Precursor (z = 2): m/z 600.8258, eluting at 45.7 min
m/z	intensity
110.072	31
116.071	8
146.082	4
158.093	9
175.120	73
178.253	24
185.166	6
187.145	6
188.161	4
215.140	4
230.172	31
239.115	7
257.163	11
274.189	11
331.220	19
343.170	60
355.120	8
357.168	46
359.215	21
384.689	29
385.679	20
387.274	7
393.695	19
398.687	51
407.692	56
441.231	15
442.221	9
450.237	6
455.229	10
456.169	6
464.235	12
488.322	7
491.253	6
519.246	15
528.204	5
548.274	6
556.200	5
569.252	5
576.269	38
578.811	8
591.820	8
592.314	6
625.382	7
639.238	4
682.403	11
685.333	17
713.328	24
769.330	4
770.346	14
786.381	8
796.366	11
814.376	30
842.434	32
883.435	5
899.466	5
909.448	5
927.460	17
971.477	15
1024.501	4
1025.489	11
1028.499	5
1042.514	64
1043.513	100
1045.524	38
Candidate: [TMT6plex]-EC[Carbamidomethyl]GHTLVR (confidence 99%)
Formula: C47[13C]4H86N15[15N]O15S | Monoisotopic mass: 1199.6284 Da | Precursor error: +7.2 ppm | Explained intensity: 58% | Backbone bonds with an ion: 7 of 7 | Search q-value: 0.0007 | From protein: Formamidopyrimidine-DNA glycosylase (mutM, B8FU83) | Location: 250-257 | Protein's organism: Desulfitobacterium hafniense | Neutral mass: 1199.637 Da | Order not fixed by the main ion series: none
Fragment matches:
110.072  immonium H
158.093  y1-17
175.120  y1
187.145  int TL-28
215.140  int TL
230.172  whole tag
239.115  int HT
257.163  y2-17
274.189  y2
331.220  a1
355.120  int C[Carbamidomethyl]GH
357.168  b4(2+)
359.215  b1
387.274  y3
398.687  b5-18(2+)
407.692  b5(2+)
455.229  b6-18(2+)
456.169  int C[Carbamidomethyl]GHT
464.235  b6(2+)
488.322  y4
491.253  a2
519.246  b2
548.274  a3
576.269  b3
591.820  prec-18(2+)
592.314  prec-17(2+)
625.382  y5
682.403  y6
685.333  a4
713.328  b4
786.381  a5
796.366  b5-18
814.376  b5
842.434  y7
899.466  a6
909.448  b6-18
927.460  b6

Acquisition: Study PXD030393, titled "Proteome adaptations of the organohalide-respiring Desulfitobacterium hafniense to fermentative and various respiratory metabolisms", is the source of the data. Organism of origin: Desulfitobacterium hafniense DCB-2. Sample conditions: strain: DCB-2; material: cells; extract: OFF-Gel peptide fraction; fraction: 10. For digestion, trypsin was used. The peptide ions were fragmented by HCD; the mass spectrometer was Orbitrap Fusion Lumos.